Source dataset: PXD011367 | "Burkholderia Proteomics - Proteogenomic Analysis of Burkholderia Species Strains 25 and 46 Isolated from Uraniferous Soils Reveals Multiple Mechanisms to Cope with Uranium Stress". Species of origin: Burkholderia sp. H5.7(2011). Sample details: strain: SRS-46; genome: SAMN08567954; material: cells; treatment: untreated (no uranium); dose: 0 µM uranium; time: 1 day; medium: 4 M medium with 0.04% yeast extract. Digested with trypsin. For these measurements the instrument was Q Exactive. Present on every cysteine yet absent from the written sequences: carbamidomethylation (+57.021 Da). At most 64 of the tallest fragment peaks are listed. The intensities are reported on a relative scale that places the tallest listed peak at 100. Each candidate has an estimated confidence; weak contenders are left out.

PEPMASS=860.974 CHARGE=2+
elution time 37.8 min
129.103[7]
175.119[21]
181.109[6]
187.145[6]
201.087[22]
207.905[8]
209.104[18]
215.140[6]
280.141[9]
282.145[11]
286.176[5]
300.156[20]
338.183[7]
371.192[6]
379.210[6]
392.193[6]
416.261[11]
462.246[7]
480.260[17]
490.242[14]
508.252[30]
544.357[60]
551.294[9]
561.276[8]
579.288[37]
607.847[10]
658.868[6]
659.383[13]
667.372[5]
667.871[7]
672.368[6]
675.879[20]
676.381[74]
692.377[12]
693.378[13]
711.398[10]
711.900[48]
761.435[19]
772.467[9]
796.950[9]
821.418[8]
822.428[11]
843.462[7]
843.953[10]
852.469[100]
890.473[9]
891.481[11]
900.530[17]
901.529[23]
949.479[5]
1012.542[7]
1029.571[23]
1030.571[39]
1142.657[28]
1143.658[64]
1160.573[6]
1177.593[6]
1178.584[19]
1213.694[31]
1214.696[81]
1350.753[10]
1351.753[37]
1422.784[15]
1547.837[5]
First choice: EAVAHAIEQLDKGALR
Match probability: 99%
Also possible: none
Mods: none; Formula: C74H125N23O24; Intensity explained: 52%; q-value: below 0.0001; Neutral mass: 1719.933 Da; Order taken from the database: E1-A2, G13-L15
Marked peaks:
175.12: y(1)
181.11: AH-CO internal
201.09: b(2)
209.10: AH internal
280.14: AHA internal
282.15: b(3)-H2O
300.16: b(3)
371.19: b(4)
379.21: AVAH internal
416.26: y(4)
480.26: a(5)
490.24: b(5)-H2O
508.25: b(5)
544.36: y(5)
551.29: a(6)
561.28: b(6)-H2O
579.29: b(6)
659.38: y(6)
667.37: y(12)-NH3++
667.87: y(12)-NH3++ iso1
675.88: y(12)++
692.38: b(7)
711.40: y(13)++
772.47: y(7)
821.42: b(8)
852.47: parent-NH3++
900.53: y(8)
949.48: b(9)
1012.54: y(9)-NH3
1029.57: y(9)
1142.66: y(10)
1160.57: b(11)-NH3
1177.59: b(11)
1213.69: y(11)
1350.75: y(12)